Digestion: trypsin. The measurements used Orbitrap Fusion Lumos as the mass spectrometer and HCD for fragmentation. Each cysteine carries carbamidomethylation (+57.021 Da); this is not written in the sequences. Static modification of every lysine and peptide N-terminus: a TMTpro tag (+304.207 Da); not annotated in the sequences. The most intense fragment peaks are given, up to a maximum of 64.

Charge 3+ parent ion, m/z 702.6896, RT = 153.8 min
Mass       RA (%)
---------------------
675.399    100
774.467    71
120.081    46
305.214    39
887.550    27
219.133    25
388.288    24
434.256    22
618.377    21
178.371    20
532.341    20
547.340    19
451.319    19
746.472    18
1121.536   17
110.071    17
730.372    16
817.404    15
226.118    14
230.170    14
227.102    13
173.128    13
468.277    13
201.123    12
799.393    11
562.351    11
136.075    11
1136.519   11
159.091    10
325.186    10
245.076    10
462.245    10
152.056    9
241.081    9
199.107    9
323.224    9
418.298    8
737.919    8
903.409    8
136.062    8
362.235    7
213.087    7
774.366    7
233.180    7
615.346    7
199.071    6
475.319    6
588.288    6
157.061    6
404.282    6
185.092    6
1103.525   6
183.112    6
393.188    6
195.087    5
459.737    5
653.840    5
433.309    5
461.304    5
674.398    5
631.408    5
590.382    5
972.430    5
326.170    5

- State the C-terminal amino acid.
  That is leucine or isoleucine (L/I).

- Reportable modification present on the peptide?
  Yes, report phosphorylation on S12.

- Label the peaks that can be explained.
  - 675.399: b4
- 774.467: b5
- 305.214: whole tag
- 887.550: b6
- 219.133: y2
- 434.256: b1
- 618.377: b3
- 547.340: b2
- 746.472: a5
- 1121.536: y10-H3PO4
- 110.071: H immonium
- 201.123: y2-H2O
- 159.091: W immonium
- 325.186: int PQV
- 462.245: int PQVH
- 737.919: b12-H3PO4++
- 590.382: a3

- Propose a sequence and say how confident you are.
  ELAGVLPQVHGS(ph)WESL
ID confidence: 0.98
Lower-ranked matches: none close

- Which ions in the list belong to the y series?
  y2.

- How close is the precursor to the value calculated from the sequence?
  Error -2.3 ppm vs. calculated m/z 702.6912.

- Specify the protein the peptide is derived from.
  Cdc42 effector protein 1 (Cdc42ep1, Q91W92), residues 357 to 372.